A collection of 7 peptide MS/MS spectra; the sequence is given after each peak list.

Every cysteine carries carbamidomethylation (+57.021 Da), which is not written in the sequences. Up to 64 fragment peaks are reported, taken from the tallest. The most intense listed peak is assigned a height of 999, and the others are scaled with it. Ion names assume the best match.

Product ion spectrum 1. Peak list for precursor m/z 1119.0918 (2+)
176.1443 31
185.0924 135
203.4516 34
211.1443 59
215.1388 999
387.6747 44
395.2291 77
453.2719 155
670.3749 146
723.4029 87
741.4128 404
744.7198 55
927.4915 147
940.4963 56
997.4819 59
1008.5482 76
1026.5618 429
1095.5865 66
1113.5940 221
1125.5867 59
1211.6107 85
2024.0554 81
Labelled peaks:
  215.14 y_2+ +PV
  940.50 y_9+
  1211.61 y_12+ +SPS
  741.41 b_7+
  927.49 b_8+ +W
  1026.56 b_9+ +V
  1113.59 b_10+ +S
  723.40 b_7-H2O+
  1008.55 b_9-H2O+
  1095.59 b_10-H2O+
  185.09 internal-SP
  211.14 internal-PI
  395.23 internal-PSPI
  453.27 internal-PILE
  670.37 internal-PKETTI
Candidate: APKETTIWVSPSPILEEGSPV [0.90]
Chemical formula: C102H161N23O33 | Mass error: +2.8 ppm | Organism: Mus musculus | Stretches of unproven order: A1-I7, P11-S12, P13-S19, P20-V21

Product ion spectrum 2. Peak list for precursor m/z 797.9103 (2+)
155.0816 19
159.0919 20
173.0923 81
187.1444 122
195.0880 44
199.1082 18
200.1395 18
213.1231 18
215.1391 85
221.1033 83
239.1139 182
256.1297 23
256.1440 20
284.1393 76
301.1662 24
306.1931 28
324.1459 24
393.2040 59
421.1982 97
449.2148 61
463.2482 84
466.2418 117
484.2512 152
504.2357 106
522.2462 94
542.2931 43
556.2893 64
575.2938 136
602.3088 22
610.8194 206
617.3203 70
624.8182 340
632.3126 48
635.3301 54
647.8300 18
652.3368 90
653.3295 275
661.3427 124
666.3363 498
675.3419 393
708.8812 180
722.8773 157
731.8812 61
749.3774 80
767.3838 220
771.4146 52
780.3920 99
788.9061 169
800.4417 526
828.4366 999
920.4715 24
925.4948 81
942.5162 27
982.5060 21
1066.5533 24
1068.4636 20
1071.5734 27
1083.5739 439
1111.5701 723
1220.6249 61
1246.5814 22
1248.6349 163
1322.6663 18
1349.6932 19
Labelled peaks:
  484.25 y_4+
  767.38 y_6+ +PW
  155.08 b_2+ +GP
  256.13 b_3+ +T
  575.29 b_5+ +YR
  632.31 b_6+ +G
  828.44 b_8+ +PV
  925.49 b_9+ +P
  463.25 b_9++
  1111.57 b_10+ +W
  556.29 b_10++
  1248.63 b_11+ +H
  624.82 b_11++
  675.34 b_12++ +T
  731.88 b_13++ +I
  466.24 y_4-H2O+
  749.38 y_6-H2O+
  1322.67 y_11-NH3+
  661.34 y_11-H2O++
  666.34 b_12-H2O++
  722.88 b_13-H2O++
  800.44 a_8+
  1083.57 a_10+
  788.91 p-H2O++
  187.14 internal-TI-CO
  199.11 internal-PT
  215.14 internal-TI
  221.10 internal-HT-H2O
  239.11 internal-HT
  256.14 internal-PW-CO
  284.14 internal-PW
  324.15 internal-WH
  421.20 internal-PWH
  522.25 internal-PWHT
  617.32 internal-PVPWH
  635.33 internal-PWHTI
  159.09 immonium W
Candidate: GPTYRGPVPWHTIN [0.99]
Chemical formula: C74H107N21O19 | Mass error: +0.5 ppm | Organism: Mus musculus | Stretches of unproven order: G1-P2, Y4-R5, P7-V8

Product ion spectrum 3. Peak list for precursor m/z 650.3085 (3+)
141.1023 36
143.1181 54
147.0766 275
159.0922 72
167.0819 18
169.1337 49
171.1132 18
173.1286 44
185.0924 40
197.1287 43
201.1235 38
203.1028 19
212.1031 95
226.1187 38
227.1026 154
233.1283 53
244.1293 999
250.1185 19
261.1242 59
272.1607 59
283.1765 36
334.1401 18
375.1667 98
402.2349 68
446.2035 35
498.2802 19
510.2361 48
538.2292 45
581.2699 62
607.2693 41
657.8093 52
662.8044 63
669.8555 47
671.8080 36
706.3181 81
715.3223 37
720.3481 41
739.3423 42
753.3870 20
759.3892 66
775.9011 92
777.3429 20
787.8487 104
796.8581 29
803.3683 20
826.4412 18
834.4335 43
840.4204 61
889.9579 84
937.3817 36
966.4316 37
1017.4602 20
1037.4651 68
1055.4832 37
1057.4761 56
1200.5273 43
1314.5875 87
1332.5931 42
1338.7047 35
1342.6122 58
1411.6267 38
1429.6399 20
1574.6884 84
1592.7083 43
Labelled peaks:
  147.08 y_1+ +Q
  244.13 y_2+ +P
  261.12 b_2+ +YP
  375.17 b_3+ +N
  538.23 b_4+ +Y
  1057.48 b_8+
  1342.61 b_11+ +PST
  671.81 b_11++
  1592.71 b_13+ +YS
  796.86 b_13++
  226.12 y_2-H2O+
  227.10 y_2-NH3+
  662.80 b_11-H2O++
  1574.69 b_13-H2O+
  787.85 b_13-H2O++
  233.13 a_2+
  510.24 a_4+
  167.08 internal-PS-H2O
  173.13 internal-SL-CO
  185.09 internal-PS
  201.12 internal-SL
  212.10 internal-PN
  446.20 internal-PNYA
Candidate: YPNYAYREPSTYSLPQ [0.98]
Chemical formula: C90H125N21O28 | Mass error: +1.7 ppm | Organism: Mus musculus | Stretches of unproven order: Y1-P2, A5-E8, P9-T11, Y12-S13

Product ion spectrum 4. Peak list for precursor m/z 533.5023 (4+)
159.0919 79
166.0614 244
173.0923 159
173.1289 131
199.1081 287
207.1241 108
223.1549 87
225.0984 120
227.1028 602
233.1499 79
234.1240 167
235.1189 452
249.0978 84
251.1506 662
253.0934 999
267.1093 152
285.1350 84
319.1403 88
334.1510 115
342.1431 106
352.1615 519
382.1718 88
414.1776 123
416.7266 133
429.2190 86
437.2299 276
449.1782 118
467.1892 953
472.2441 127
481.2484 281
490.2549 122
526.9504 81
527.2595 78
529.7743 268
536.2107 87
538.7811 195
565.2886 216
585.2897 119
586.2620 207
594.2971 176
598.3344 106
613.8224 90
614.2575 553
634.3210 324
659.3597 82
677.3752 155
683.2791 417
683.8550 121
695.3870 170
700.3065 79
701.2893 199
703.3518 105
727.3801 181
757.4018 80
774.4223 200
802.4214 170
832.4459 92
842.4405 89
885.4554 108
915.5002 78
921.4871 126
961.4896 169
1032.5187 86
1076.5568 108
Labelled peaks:
  382.17 y_3+ +HEP
  842.44 y_7+
  490.25 y_8++ +H
  1076.56 y_9+ +P
  538.78 y_9++
  253.09 b_2+ +DH
  352.16 b_3+ +V
  467.19 b_4+ +D
  614.26 b_5+ +F
  701.29 b_6+ +S
  227.10 y_2-H2O+
  961.49 y_8-H2O+
  481.25 y_8-H2O++
  529.77 y_9-H2O++
  594.30 y_10-H2O++
  334.15 b_3-H2O+
  449.18 b_4-H2O+
  683.28 b_6-H2O+
  342.14 b_6-H2O++
  225.10 a_2+
  586.26 a_5+
  207.12 internal-PH-CO
  235.12 internal-PH
  249.10 internal-HE-H2O
  267.11 internal-HE
  285.14 internal-FH
  414.18 internal-FHE
  527.26 internal-LFHE
  695.39 internal-PHTVLF
Candidate: DHVDFSQPEPHTVLFHEP [0.99]
Chemical formula: C97H135N25O30 | Mass error: -0.3 ppm | Organism: Mus musculus | Stretches of unproven order: D1-H2, Q7-E9, T12-F15, H16-P18

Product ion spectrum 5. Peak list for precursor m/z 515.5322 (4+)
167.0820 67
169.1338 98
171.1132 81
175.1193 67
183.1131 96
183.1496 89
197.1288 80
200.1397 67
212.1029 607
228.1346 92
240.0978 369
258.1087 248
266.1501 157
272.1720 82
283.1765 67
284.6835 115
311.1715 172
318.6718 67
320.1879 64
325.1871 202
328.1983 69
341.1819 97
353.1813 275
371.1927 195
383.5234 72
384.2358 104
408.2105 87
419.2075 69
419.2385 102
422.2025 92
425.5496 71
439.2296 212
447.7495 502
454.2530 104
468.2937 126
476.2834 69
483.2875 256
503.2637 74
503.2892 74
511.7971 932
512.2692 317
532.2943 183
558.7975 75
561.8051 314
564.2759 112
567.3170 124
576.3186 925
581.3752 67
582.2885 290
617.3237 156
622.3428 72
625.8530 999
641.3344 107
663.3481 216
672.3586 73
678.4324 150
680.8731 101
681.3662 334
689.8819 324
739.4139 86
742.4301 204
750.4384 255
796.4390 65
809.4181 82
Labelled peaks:
  384.24 y_6++
  483.29 y_8++ +PT
  511.80 y_9++ +G
  576.32 y_10++ +E
  625.85 y_11++ +V
  689.88 y_12++ +Q
  739.41 y_13++ +V
  796.44 y_14++ +N
  258.11 b_2+ +EQ
  371.19 b_3+ +L
  582.29 b_5+ +PN
  809.42 b_7+ +VQ
  750.44 y_6-NH3+
  503.29 y_9-NH3++
  567.32 y_10-H2O++
  680.87 y_12-H2O++
  240.10 b_2-H2O+
  353.18 b_3-H2O+
  564.28 b_5-H2O+
  663.35 b_6-H2O+
  200.14 internal-VQ-CO
  212.10 internal-PN
  228.13 internal-VQ
  311.17 internal-PNV
  325.19 internal-LPN
  439.23 internal-PNVQ
Candidate: EQLPNVQVEGPTPNRPRK [0.99]
Chemical formula: C88H147N29O28 | Mass error: +1.3 ppm | Organism: Mus musculus | Stretches of unproven order: E1-Q2, P11-T12, P13-K18

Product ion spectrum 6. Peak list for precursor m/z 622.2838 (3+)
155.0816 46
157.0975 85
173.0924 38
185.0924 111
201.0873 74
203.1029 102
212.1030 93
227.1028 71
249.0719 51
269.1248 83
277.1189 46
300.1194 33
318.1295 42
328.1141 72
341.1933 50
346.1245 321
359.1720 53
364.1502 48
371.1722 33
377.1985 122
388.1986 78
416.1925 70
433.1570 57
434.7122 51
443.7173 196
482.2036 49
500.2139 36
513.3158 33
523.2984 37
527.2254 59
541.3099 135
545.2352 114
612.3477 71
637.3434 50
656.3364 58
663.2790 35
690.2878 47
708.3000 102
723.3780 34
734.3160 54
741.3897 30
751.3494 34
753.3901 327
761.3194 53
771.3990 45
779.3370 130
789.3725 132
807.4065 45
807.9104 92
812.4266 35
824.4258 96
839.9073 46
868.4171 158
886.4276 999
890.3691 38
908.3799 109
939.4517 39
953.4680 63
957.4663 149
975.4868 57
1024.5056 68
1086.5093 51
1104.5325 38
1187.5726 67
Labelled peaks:
  249.07 y_2+ +DD
  346.12 y_3+ +P
  433.16 y_4+ +S
  789.37 y_7+ +SRL
  886.43 y_8+ +P
  443.72 y_8++
  957.47 y_9+ +A
  1086.51 y_10+ +E
  155.08 b_2+ +GP
  269.12 b_3+ +N
  416.19 b_4+ +F
  545.24 b_5+ +E
  708.30 b_6+ +Y
  779.34 b_7+ +A
  908.38 b_8+ +E
  328.11 y_3-H2O+
  868.42 y_8-H2O+
  434.71 y_8-H2O++
  939.45 y_9-H2O+
  527.23 b_5-H2O+
  690.29 b_6-H2O+
  761.32 b_7-H2O+
  890.37 b_8-H2O+
  388.20 a_4+
  157.10 internal-PS-CO
  173.09 internal-AE-CO
  185.09 internal-PS
  201.09 internal-AE
  212.10 internal-PN
  277.12 internal-FE
  300.12 internal-SPD
  341.19 internal-PSR
  359.17 internal-PNF
  364.15 internal-EYA
  541.31 internal-PSRLS
Candidate: GPNFEYAEAPSRLSPDD [0.99]
Chemical formula: C81H117N21O30 | Mass error: +1.1 ppm | Organism: Mus musculus | Stretches of unproven order: G1-P2, S11-L13

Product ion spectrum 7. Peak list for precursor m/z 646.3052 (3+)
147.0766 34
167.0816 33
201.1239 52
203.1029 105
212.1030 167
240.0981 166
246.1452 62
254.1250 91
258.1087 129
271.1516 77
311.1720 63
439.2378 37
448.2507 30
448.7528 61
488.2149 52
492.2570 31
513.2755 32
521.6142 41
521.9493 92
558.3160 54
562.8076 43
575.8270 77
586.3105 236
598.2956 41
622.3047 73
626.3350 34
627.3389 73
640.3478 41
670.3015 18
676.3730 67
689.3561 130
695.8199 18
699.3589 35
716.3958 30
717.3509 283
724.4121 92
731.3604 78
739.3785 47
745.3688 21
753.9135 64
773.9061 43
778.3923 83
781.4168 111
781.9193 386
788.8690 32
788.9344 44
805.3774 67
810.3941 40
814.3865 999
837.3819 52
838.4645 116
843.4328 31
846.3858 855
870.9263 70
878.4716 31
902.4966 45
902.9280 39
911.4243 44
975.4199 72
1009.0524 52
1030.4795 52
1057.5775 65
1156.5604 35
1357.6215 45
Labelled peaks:
  246.15 y_2+ +IN
  271.15 b_2+ +NR
  439.24 b_4+ +PA
  586.31 b_5+ +F
  717.35 b_6+ +M
  1030.48 b_9+ +PSE
  622.30 b_11++ +GR
  695.82 b_12++ +M[+15.9949]
  788.87 b_14++ +VS
  846.39 b_15++ +D
  902.93 b_16++ +I
  843.43 y_8-CH4SO+
  1156.56 y_11-CH4SO+
  254.13 b_2-NH3+
  837.38 b_15-H2O++
  558.32 a_5+
  689.36 a_6+
Candidate: NRPAFMPSEGRM[+15.9949]VSDIN [0.99]
Chemical formula: C80H129N25O27S2 | Mass error: +0.3 ppm | Stretches of unproven order: N1-R2, P3-A4, P7-E9, G10-R11, V13-S14

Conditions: These are peptides measured without any protease digest. These spectra were measured on Q Exactive.